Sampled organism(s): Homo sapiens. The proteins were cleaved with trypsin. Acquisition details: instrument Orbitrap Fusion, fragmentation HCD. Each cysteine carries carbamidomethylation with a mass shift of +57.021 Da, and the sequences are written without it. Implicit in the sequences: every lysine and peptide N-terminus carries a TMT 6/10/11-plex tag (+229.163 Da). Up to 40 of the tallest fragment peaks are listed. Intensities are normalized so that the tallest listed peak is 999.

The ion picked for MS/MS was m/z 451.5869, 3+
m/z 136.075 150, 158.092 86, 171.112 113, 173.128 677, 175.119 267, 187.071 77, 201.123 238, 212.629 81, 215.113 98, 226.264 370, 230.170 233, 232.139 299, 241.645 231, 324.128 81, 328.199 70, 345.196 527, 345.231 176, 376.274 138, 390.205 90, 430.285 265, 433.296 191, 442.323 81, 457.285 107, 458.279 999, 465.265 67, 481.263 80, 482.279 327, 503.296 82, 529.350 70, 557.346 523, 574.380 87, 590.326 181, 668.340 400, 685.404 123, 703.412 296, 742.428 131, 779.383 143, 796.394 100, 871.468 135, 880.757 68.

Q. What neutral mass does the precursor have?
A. 1351.739 Da = 3 × (m/z − 1.00728).

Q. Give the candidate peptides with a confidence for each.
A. DLVQGEHLGR [almost certain]

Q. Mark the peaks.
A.
458.28,b2
345.20,b1
557.35,b3
668.34,y6
482.28,y4
232.14,y2
175.12,y1
430.29,a2
230.17,intact tag
241.65,y4++
779.38,y7-NH3
871.47,b6
742.43,b5
685.40,b4
171.11,int. LG
796.39,y7
215.11,y2-NH3
158.09,y1-NH3
324.13,int. GEH
187.07,int. GE
328.20,y3-NH3
529.35,a3

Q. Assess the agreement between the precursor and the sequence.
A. A theoretical m/z of 451.5876 puts the error at -1.6 ppm.

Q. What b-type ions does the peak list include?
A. b1, b2, b3, b4, b5 and b6.